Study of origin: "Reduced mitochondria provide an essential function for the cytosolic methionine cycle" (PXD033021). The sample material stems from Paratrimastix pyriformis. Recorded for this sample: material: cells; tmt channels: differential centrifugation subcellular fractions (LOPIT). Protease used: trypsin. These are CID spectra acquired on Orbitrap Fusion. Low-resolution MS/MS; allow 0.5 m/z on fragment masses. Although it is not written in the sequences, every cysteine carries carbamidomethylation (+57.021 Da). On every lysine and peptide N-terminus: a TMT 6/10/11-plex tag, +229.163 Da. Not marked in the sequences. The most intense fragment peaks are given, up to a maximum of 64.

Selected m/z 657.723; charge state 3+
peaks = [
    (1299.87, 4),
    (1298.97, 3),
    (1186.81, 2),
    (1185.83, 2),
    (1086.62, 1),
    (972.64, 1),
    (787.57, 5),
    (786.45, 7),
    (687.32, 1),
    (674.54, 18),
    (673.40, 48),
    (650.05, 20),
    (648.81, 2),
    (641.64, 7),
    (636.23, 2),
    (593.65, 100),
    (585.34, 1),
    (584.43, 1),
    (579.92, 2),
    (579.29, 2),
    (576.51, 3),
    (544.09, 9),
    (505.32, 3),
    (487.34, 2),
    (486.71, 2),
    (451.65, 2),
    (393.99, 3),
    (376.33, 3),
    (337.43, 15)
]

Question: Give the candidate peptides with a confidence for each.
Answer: VQTETLANVIPAEK (prob. 99%)

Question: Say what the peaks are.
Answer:
337.43: y4(2+)
376.33: y1
393.99: y5(2+)
486.71: b7(2+)
505.32: y2
544.09: b8(2+)
576.51: y3
593.65: b9(2+)
650.05: b10(2+)
673.40: y4
674.54: y4 iso1
786.45: y5
972.64: b7
1086.62: b8
1185.83: b9
1298.97: b10

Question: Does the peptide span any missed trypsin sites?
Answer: No.

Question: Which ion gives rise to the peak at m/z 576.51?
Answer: That peak, m/z 576.51, is y3: the last 3 residues (AEK), charge 1+.